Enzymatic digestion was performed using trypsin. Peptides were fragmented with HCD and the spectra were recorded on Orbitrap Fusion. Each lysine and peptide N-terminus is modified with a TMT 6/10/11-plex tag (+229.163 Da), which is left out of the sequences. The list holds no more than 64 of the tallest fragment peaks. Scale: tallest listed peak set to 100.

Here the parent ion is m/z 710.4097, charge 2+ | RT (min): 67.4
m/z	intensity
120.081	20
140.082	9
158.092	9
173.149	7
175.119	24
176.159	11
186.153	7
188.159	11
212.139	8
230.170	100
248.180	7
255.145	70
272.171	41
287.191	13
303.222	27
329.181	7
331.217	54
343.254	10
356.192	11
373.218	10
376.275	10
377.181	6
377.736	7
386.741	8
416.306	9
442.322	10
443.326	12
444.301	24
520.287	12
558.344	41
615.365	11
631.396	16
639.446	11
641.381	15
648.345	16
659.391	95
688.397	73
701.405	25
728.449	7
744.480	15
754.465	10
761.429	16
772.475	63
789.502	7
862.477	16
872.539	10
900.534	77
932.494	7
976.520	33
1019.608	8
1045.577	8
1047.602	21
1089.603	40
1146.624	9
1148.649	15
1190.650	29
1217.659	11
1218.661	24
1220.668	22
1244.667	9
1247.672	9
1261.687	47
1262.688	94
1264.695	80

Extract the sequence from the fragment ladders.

Precursor at m/z 710.4097 and 2+, hence neutral mass 1418.805 Da.

The y-ion series, read from the C-terminus, with a start of 19.018 (water plus a proton):
y1 175.119: +156.101 = R
y2 272.171: +97.052 = P
y3 373.218: +101.047 = T
y4 520.287: +147.069 = F
y5 648.345: +128.058 = Q
y6 761.429: +113.084 = L/I
y7 862.477: +101.048 = T
y8 976.520: +114.043 = N
y9 1089.603: +113.083 = L/I
Difference between MH+ and the last y ion: 330.21 = T with the terminal +229.16

b ions in order from the N-terminus, measured from a proton (1.007):
b1 331.217: +330.210 = T with the terminal +229.16
b2 444.301: +113.084 = L/I
b3 558.344: +114.043 = N
b4 659.391: +101.047 = T
b5 772.475: +113.084 = L/I
b6 900.534: +128.059 = Q
b7 1047.602: +147.068 = F
b8 1148.649: +101.047 = T
What is left from the last b ion to MH+ less water: 253.15 = a gap consistent with P + R

TLNTIQFTPR is the matched peptide, and its calculated mass is 1418.808 Da. Caveat: nothing in these steps tells L from I.

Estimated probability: 99%
Annotation: 230.170 whole tag, 659.391 b4, 900.534 b6, 255.145 y2-NH3, 772.475 b5, 331.217 b1, 272.171 y2, 558.344 b3, 1089.603 y9, 976.520 y8, 303.222 a1, 701.405 parent-H2O^2, 175.119 y1, 444.301 b2, 1047.602 b7, 120.081 F immonium, 648.345 y5, 761.429 y6, 862.477 y7, 631.396 a4, 641.381 b4-H2O, 744.480 a5, 1148.649 b8, 520.287 y4, 356.192 y3-NH3, 754.465 b5-H2O, 373.218 y3, 872.539 a6, 416.306 a2, 158.092 y1-NH3, 1019.608 a7, 329.181 internal LNT, 377.181 internal QFT